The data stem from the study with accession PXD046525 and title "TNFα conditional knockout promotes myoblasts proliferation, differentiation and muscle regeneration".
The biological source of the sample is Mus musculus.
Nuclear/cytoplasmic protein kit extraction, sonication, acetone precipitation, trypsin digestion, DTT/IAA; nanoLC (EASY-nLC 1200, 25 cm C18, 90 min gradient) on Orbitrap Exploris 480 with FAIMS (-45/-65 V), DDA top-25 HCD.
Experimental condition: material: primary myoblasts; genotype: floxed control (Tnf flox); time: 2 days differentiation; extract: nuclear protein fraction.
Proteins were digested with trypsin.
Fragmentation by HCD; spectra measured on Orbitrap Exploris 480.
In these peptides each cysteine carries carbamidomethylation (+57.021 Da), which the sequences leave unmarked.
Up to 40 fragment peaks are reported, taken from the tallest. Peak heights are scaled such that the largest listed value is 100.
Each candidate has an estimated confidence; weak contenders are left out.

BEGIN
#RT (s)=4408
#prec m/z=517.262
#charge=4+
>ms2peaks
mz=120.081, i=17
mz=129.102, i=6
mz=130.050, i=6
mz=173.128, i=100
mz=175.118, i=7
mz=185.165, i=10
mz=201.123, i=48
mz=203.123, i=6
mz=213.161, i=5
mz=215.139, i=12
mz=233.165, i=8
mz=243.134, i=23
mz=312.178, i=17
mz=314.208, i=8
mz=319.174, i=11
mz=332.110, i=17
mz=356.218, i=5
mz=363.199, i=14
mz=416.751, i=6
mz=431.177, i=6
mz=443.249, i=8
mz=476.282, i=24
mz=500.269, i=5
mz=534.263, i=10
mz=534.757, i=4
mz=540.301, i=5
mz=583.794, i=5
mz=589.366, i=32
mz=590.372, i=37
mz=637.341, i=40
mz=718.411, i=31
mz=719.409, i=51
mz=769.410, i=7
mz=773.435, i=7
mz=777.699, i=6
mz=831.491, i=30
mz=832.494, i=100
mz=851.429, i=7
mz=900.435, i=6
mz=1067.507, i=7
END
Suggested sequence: IVGELEQMVSEDVPLDHR [strong, 90%]
Chemical formula: C88H144N24O31S; Calculated monoisotopic mass: 2065.0150 Da; Intensity explained: 25%; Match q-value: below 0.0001; Protein: Vigilin (Hdlbp, Q8VDJ3); Species: Mus musculus; Order not shown by the fragments: I1-V2, G3-Q7, S10-E11, D12-V13, P14-D16
Assignments: y1 175.118; y2 312.178; y5 637.341; y5(2+) 319.174; y7 851.429; y9 1067.507; y9(2+) 534.263; y10(2+) 583.794; b2 213.161; b7 769.410; b8 900.435; y6-H2O 718.411; a2 185.165; int(SED) 332.110; int(VSED) 431.177